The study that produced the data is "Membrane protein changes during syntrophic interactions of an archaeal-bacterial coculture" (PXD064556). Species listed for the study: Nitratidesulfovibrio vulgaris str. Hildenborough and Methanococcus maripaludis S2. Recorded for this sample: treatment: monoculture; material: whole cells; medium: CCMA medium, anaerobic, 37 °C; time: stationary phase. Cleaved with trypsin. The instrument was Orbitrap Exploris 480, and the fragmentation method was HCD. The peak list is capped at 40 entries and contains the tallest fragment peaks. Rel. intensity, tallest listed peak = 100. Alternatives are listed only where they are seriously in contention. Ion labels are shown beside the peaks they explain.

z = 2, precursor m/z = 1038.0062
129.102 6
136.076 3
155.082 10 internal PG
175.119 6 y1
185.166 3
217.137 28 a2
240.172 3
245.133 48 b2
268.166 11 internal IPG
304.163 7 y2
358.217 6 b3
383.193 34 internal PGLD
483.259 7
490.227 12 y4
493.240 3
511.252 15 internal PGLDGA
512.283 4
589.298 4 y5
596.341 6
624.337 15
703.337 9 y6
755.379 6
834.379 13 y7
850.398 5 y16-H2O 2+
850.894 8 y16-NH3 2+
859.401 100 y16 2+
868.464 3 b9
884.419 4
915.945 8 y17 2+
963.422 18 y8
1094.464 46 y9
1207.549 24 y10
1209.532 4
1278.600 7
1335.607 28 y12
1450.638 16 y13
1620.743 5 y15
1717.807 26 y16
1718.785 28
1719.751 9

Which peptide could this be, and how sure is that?
MLIPGLDGAIMEMNVGEER, 99%

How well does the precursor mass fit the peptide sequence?
The m/z should be 1038.0021 in theory, so the error is +3.9 ppm.